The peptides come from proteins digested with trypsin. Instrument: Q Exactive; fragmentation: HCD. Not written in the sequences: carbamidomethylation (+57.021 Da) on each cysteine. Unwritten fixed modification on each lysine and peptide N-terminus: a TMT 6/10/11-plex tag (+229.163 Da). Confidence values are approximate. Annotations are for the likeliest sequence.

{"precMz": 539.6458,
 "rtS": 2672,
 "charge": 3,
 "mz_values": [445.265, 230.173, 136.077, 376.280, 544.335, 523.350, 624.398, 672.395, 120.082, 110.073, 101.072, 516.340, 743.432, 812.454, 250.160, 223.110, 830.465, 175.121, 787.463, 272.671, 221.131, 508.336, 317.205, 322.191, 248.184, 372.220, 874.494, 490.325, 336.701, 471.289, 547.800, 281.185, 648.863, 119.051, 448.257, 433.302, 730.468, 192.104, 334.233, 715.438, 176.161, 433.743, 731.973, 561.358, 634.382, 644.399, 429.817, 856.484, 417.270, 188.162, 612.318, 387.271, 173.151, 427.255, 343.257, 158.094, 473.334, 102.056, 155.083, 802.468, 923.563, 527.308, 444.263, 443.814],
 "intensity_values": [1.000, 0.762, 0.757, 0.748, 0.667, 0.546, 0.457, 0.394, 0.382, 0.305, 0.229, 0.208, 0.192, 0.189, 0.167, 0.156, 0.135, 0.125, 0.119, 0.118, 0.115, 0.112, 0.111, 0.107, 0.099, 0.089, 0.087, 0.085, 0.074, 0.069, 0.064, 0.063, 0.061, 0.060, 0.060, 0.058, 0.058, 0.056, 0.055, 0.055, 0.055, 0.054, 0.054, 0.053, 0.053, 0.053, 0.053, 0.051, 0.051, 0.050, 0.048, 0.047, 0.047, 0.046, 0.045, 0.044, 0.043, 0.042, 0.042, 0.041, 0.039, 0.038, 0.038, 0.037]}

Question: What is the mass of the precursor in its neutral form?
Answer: By the relation M = (m/z − 1.00728) × 3, M is 1615.916 Da.

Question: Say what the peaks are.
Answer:
y1 376.280
y2 523.350
y3 624.398
y4 787.463
y5 874.494
b1 317.205
b2 445.265
b3 544.335
b4 672.395
b5 743.432
b6 830.465
y5-H2O 856.484
b2-H2O 427.255
b3-NH3 527.308
b6-H2O 812.454
a2 417.270
a3 516.340
a4 644.399
a5 715.438
a6 802.468
Q immonium 101.072
F immonium 120.082
Y immonium 136.077
tag ion 230.173

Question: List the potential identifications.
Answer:
#1 SQVQASYTFK (99%)

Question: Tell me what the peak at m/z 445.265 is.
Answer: m/z 445.265 corresponds to b2, i.e. the first 2 residues (SQ), charge 1+.

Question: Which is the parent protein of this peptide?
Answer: Low affinity immunoglobulin gamma Fc region receptor II (Fcgr2, P08101, Mus musculus), residues 79 to 88 (other genes whose proteins hold it: 2).